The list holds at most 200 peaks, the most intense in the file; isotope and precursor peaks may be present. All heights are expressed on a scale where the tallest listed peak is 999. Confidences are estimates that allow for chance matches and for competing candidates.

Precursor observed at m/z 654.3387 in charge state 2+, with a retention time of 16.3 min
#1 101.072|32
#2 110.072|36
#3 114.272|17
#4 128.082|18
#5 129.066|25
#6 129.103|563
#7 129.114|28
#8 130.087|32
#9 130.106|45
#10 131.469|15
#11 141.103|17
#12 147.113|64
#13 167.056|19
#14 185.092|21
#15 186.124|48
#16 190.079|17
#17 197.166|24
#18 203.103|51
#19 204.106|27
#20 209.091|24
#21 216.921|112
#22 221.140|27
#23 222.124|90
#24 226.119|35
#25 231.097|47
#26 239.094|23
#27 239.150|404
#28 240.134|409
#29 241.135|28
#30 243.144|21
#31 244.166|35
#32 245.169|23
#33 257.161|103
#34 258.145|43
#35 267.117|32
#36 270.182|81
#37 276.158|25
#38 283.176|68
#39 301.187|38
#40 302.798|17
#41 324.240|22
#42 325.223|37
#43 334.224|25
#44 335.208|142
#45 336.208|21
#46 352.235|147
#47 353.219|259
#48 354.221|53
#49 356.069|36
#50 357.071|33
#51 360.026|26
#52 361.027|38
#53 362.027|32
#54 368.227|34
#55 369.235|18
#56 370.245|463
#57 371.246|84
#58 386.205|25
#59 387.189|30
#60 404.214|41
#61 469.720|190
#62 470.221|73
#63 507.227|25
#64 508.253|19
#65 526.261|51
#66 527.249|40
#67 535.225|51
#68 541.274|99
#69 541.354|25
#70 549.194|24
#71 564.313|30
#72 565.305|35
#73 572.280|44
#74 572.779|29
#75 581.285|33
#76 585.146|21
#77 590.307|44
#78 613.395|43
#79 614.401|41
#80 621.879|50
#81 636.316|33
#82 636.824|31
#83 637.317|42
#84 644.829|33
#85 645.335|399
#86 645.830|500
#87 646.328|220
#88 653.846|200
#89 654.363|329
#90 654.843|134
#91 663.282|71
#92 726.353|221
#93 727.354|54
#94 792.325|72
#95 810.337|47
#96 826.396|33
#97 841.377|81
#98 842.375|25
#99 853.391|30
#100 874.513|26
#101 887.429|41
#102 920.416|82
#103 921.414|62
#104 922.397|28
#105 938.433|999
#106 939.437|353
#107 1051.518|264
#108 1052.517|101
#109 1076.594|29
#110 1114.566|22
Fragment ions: 147.113 (y1+); 276.158 (y2+); 404.214 (y3+); 541.274 (y4+); 726.353 (y6+); 841.377 (y7+); 938.433 (y8+); 469.720 (y8++); 1051.518 (y9+); 526.261 (y9++); 590.307 (y10++); 257.161 (b2+); 370.245 (b3+); 581.285 (b10++); 129.103 (y1-H2O+); 130.087 (y1-NH3+); 258.145 (y2-H2O+); 386.205 (y3-H2O+); 387.189 (y3-NH3+); 920.416 (y8-H2O+); 239.150 (b2-H2O+); 240.134 (b2-NH3+); 352.235 (b3-H2O+); 353.219 (b3-NH3+); 564.313 (b5-H2O+); 565.305 (b5-NH3+); 887.429 (b8-NH3+); 508.253 (b9-NH3++); 572.280 (b10-H2O++); 101.072 (a1+); 645.335 (precursor-H2O++); 645.830 (precursor-NH3++); 535.225 (internal-PDGQH); 663.282 (internal-PDGQHQ); 110.072 (imm H); 130.106 (y1-H2O+ isotope); 241.135 (b2-NH3+ isotope); 354.221 (b3-NH3+ isotope); 371.246 (b3+ isotope); 470.221 (y8++ isotope); 572.779 (b10-H2O++ isotope); 646.328 (precursor-NH3++ isotope); 727.354 (y6+ isotope); 842.375 (y7+ isotope); 921.414 (y8-H2O+ isotope); 939.437 (y8+ isotope); 1052.517 (y9+ isotope)
Sequences that fit:
1. QKLPDGQHQEK	99%
PTMs: none; Molecular formula: C55H90N18O19; Calculated mass: 1306.6630 Da; Bonds covered: 9 of 10; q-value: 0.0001; Protein: Myotubularin-related protein 13 (Sbf2, E9PXF8); Protein positions: 699-709; Species: Mus musculus

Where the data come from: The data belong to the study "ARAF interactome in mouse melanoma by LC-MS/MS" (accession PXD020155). Organism(s): Mus musculus. NP40 lysis; anti-ARAF immunoprecipitation with protein-A magnetic beads; on-bead trypsin/LysC digestion; C18 StageTip desalting; nanoLC on a 50 cm C18 column; Q Exactive HF-X, data-dependent top-20 HCD, label-free. The sample: strain: NRAS-mutated mouse melanoma cells; material: cultured melanoma cells; medium: HAM F-12 with 10% fetal bovine serum; extract: anti-ARAF immunoprecipitation, on-bead tryptic digest. For digestion, trypsin was used. The peptide ions were fragmented by HCD; the mass spectrometer was Q Exactive HF-X.